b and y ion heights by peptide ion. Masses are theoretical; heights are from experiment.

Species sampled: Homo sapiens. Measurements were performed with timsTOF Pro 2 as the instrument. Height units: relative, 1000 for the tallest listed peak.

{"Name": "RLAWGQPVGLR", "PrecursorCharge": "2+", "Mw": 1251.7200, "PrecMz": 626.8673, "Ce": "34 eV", "peakList": {"444.293": [835, "y_4"], "584.330": [477, "b_5"], "669.404": [908, "y_6"], "712.389": [1000, "b_6"], "726.426": [633, "y_7"], "809.442": [459, "b_7"], "908.510": [862, "b_8"], "983.542": [523, "y_9"], "1096.626": [459, "y_10"]}}

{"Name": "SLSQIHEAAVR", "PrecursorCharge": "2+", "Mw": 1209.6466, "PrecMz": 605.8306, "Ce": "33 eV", "peakList": {"345.224": [59, "y_3"], "416.214": [130, "b_4"], "416.262": [212, "y_4"], "529.298": [135, "b_5"], "545.304": [485, "y_5"], "666.357": [134, "b_6"], "682.363": [1000, "y_6"], "795.400": [274, "b_7"], "795.447": [365, "y_7"], "866.437": [56, "b_8"], "923.506": [59, "y_8"], "937.474": [122, "b_9"], "1010.538": [227, "y_9"], "1036.542": [101, "b_10"], "1123.622": [160, "y_10"]}}

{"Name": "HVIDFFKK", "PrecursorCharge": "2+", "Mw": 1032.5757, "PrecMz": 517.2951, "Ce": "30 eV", "peakList": {"237.135": [739, "b_2"], "275.208": [836, "y_2"], "350.219": [921, "b_3"], "465.246": [558, "b_4"], "569.345": [540, "y_4"], "612.314": [273, "b_5"], "684.372": [412, "y_5"], "759.382": [606, "b_6"], "797.456": [1000, "y_6"], "887.477": [540, "b_7"], "896.524": [612, "y_7"]}}

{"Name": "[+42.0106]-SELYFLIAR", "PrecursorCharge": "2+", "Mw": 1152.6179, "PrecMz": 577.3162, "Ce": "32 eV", "peakList": {"359.240": [753, "y_3"], "372.177": [637, "b_3"], "472.324": [1000, "y_4"], "619.393": [797, "y_5"], "682.308": [450, "b_5"], "782.456": [698, "y_6"], "795.392": [544, "b_6"], "908.476": [917, "b_7"]}}

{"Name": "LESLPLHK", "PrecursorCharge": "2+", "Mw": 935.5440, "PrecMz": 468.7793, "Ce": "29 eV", "peakList": {"330.166": [603, "b_3"], "397.256": [343, "y_3"], "494.309": [461, "y_4"], "607.393": [370, "y_5"], "694.425": [1000, "y_6"], "823.467": [232, "y_7"]}}